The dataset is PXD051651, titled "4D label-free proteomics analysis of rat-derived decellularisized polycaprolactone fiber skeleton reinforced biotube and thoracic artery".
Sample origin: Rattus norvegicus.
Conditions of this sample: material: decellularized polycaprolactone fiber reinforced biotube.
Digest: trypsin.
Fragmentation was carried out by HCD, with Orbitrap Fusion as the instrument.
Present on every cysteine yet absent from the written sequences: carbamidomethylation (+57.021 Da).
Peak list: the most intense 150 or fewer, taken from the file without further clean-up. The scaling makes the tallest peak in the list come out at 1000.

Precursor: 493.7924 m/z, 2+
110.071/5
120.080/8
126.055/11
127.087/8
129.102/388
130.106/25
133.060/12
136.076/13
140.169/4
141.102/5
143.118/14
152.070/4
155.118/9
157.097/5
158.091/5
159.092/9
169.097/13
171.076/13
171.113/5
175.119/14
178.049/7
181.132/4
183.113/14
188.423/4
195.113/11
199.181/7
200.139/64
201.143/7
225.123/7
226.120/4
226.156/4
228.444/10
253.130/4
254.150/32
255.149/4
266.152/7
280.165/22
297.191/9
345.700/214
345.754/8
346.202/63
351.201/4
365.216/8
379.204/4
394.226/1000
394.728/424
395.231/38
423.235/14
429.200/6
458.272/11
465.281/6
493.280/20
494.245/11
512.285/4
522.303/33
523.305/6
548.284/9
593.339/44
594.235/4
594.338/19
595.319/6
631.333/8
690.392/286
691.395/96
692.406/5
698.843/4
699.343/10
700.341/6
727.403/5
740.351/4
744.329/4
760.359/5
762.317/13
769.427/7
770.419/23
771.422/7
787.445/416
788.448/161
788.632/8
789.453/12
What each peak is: 175.119 is y1, 423.235 is y3, 522.303 is y4, 593.339 is y5, 690.392 is y6, 345.700 is y6++, 787.445 is y7, 394.226 is y7++, 458.272 is y8++, 200.139 is b2, 297.191 is b3, 465.281 is b5, 158.091 is y1-NH3, 769.427 is y7-H2O, 770.419 is y7-NH3, 183.113 is b2-NH3, 280.165 is b3-NH3, 141.102 is int. PA-CO, 143.118 is int. AV-CO, 169.097 is int. PA, 171.113 is int. AV, 195.113 is int. PP, 226.156 is int. KP, 266.152 is int. PPA, 365.216 is int. PPAV, 512.285 is int. PPAVF, 120.080 is immonium F, 201.143 is b2 M+1, 346.202 is y6++ M+1, 394.728 is y7++ M+1, 395.231 is y7++ M+2, 523.305 is y4 M+1, 594.338 is y5 M+1, 691.395 is y6 M+1, 771.422 is y7-NH3 M+1, 788.448 is y7 M+1, 789.453 is y7 M+2
Top hit: AKPPAVFTR
Posterior probability: 0.99
Modified residues: none | Elemental formula: C46H75N13O11 | Intensity explained: 81% | Bond coverage: 7 of 8 | Order not fixed by the main ion series: F7-T8